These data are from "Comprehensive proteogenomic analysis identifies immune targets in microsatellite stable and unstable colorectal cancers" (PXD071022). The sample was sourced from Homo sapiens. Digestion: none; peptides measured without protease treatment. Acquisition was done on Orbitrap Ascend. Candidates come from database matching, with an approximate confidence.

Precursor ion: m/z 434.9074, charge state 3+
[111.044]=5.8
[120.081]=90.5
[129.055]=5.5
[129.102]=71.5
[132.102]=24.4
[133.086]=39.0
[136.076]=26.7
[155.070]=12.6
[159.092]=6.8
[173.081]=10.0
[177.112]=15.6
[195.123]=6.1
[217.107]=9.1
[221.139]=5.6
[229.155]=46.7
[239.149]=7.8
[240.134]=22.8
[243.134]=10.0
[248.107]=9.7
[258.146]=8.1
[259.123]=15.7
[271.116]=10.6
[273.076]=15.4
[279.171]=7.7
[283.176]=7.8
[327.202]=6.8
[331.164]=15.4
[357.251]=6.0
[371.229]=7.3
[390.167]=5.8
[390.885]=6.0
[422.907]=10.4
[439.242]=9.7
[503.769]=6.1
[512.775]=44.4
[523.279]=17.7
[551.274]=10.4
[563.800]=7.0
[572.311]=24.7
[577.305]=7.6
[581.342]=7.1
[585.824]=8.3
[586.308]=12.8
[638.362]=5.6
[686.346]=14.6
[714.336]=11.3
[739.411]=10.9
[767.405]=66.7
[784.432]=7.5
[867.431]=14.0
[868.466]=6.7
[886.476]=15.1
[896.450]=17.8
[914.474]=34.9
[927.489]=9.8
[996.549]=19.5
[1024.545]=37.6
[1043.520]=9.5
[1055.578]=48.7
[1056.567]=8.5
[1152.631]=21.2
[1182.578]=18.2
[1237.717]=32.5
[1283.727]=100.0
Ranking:
#1 KEPDRIVGEFL (confidence 0.90)
Formula: C59H95N15O18
Error: +1.9 ppm
Intensity explained: 26%
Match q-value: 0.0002
Protein: Squalene monooxygenase (SQLE, Q14534)
Protein's organism: Homo sapiens
Neutral mass: 1301.700 Da
Order not shown by the fragments: K1-E2, P3-I6, V7-E9
Marked peaks:
[111.044]=5.8 <?>
[120.081]=90.5 <immonium F>
[129.055]=5.5 <?>
[129.102]=71.5 <?>
[132.102]=24.4 <y(1)>
[133.086]=39.0 <?>
[136.076]=26.7 <?>
[155.070]=12.6 <?>
[159.092]=6.8 <?>
[173.081]=10.0 <?>
[177.112]=15.6 <?>
[195.123]=6.1 <?>
[217.107]=9.1 <?>
[221.139]=5.6 <?>
[229.155]=46.7 <?>
[239.149]=7.8 <?>
[240.134]=22.8 <b(2)-18>
[243.134]=10.0 <?>
[248.107]=9.7 <?>
[258.146]=8.1 <b(2)>
[259.123]=15.7 <?>
[271.116]=10.6 <?>
[273.076]=15.4 <?>
[279.171]=7.7 <y(2)>
[283.176]=7.8 <?>
[327.202]=6.8 <a(3)>
[331.164]=15.4 <?>
[357.251]=6.0 <?>
[371.229]=7.3 <?>
[390.167]=5.8 <?>
[390.885]=6.0 <?>
[422.907]=10.4 <?>
[439.242]=9.7 <?>
[503.769]=6.1 <b(9)-18^2>
[512.775]=44.4 <b(9)^2>
[523.279]=17.7 <?>
[551.274]=10.4 <?>
[563.800]=7.0 <?>
[572.311]=24.7 <?>
[577.305]=7.6 <b(10)-18^2>
[581.342]=7.1 <int(PDRIV)>
[585.824]=8.3 <?>
[586.308]=12.8 <b(10)^2>
[638.362]=5.6 <int(PDRIVG)>
[686.346]=14.6 <?>
[714.336]=11.3 <?>
[739.411]=10.9 <b(6)>
[767.405]=66.7 <?>
[784.432]=7.5 <?>
[867.431]=14.0 <?>
[868.466]=6.7 <?>
[886.476]=15.1 <?>
[896.450]=17.8 <?>
[914.474]=34.9 <?>
[927.489]=9.8 <?>
[996.549]=19.5 <a(9)>
[1024.545]=37.6 <b(9)>
[1043.520]=9.5 <?>
[1055.578]=48.7 <?>
[1056.567]=8.5 <?>
[1152.631]=21.2 <?>
[1182.578]=18.2 <?>
[1237.717]=32.5 <?>
[1283.727]=100.0 <?>